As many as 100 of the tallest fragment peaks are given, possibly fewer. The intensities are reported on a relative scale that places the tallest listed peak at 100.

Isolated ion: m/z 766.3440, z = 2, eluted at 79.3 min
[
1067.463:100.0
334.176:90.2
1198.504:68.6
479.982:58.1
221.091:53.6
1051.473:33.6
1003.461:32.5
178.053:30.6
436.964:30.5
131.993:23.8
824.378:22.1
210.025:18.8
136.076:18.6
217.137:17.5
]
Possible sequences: {"YGLMGGEGVTM[Oxidation]DSAK": 0.90}
PTMs: oxidation on M11
Mass error: +2.6 ppm
Measured neutral mass: 1530.673 Da
Residues whose order the peaks leave open: Y1-G2, G5-E7, G8-K15
Peak labels: 1067.463 -> y11 | 334.176 -> b3 | 1198.504 -> y12 | 221.091 -> b2 | 1003.461 -> y11-64 | 824.378 -> y8 | 136.076 -> immonium Y

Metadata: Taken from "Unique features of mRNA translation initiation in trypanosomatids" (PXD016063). The study covers Leishmania tarentolae and Trypanosoma cruzi strain CL Brener. The study determines the cryo-EM structure of the 43S pre-initiation complex from Trypanosoma cruzi and compares features with mammals. Mass spectrometry identified the protein composition of purified initiation complexes, including a kinetoplastid-specific DDX60-like helicase. The sample was digested using trypsin. Instrument used: Q Exactive.